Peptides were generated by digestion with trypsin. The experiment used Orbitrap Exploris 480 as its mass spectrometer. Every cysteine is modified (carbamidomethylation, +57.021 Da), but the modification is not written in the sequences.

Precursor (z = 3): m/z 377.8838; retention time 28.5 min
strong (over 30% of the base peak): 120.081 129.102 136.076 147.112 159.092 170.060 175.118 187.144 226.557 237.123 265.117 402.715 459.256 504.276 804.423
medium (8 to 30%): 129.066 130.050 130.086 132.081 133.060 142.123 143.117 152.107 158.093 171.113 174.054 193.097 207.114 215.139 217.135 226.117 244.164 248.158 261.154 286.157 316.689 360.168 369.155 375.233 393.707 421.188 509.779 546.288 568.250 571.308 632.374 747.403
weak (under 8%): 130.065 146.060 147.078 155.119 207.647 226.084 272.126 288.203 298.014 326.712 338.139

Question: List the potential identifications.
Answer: LTIGDKESIR [almost certain, 99%]

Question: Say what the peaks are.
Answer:
y1-NH3: 158.093
y1: 175.118
a2: 187.144
b2: 215.139
y2: 288.203
y5++: 316.689
y3: 375.233
y7-H2O++: 393.707
y7++: 402.715
y8++: 459.256
y4: 504.276
y9++: 509.779
y5: 632.374
y6: 747.403
y7: 804.423

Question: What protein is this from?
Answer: UDP-N-acetylenolpyruvoylglucosamine reductase (murB, H9UBK7), residues 205 to 214.

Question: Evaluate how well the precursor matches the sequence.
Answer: Calculated m/z: 377.8838; error: 0.0 ppm.

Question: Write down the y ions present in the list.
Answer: y1, y2, y3, y4, y5, y6, y7, y8 and y9.

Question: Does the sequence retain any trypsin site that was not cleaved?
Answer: 1, on the C-terminal side of K6.